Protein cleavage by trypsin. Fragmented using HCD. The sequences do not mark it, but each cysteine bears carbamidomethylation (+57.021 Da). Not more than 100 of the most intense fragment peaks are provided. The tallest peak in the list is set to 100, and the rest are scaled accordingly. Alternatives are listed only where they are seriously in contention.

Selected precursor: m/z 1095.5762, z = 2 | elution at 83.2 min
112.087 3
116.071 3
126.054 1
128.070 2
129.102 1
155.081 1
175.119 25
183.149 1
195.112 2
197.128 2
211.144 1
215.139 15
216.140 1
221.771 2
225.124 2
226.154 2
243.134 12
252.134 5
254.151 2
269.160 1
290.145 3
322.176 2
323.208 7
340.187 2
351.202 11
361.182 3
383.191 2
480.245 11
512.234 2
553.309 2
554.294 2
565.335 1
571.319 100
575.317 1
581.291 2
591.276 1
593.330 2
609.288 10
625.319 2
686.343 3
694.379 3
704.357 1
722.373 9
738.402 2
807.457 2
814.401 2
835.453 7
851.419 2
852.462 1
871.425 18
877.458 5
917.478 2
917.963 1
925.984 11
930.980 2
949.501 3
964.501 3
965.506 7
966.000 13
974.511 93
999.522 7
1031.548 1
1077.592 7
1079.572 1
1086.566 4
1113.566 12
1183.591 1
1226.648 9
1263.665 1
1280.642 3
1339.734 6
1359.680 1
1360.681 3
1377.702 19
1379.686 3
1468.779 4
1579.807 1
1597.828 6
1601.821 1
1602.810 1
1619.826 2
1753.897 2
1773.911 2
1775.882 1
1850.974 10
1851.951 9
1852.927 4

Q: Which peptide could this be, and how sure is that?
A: ELPPGVEELLNKGQDPLADR, 0.99

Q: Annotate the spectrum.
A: immonium R-NH3 112.087, internal-PG 155.081, y(1) 175.119, internal-LP-CO 183.149, internal-PP 195.112, internal-LP 211.144, a(2) 215.139, b(2)-H2O 225.124, b(2) 243.134, internal-PPG 252.134, internal-PGV 254.151, y(2) 290.145, b(3)-H2O 322.176, b(3) 340.187, internal-PPGV 351.202, y(3) 361.182, internal-PGVE 383.191, internal-PPGVE 480.245, internal-PGVEE 512.234, y(5)-H2O 553.309, y(5)-NH3 554.294, a(6) 565.335, y(5) 571.319, b(6)-H2O 575.317, b(6) 593.330, internal-PPGVEE 609.288, internal-PGVEEL 625.319, y(6) 686.343, a(7) 694.379, b(7)-H2O 704.357, b(7) 722.373, y(7) 814.401, b(8) 851.419, y(8) 871.425, y(16)++ 877.458, y(17)-NH3++ 917.478, y(17)++ 925.984, b(9) 964.501, y(18)-H2O++ 965.506, y(18)-NH3++ 966.000, y(18)++ 974.511, y(9) 999.522, b(10) 1077.592, precursor-H2O++ 1086.566, y(10) 1113.566, y(11) 1226.648, y(12) 1339.734, y(13) 1468.779, y(14)-H2O 1579.807, y(14) 1597.828, b(15)-H2O 1601.821, b(15)-NH3 1602.810, b(15) 1619.826, y(16) 1753.897, y(17) 1850.974

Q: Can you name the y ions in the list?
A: y1, y2, y3, y5, y6, y7, y8, y9, y10, y11, y12, y13, y14, y16, y17 and y18.

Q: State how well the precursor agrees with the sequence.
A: The theoretical value, m/z 1095.5737, yields a relative error of +2.3 ppm.

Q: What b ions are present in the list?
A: b2, b3, b6, b7, b8, b9, b10 and b15.

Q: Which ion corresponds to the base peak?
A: The ion y(5) accounts for m/z 571.319: the last 5 residues (PLADR), charge 1+.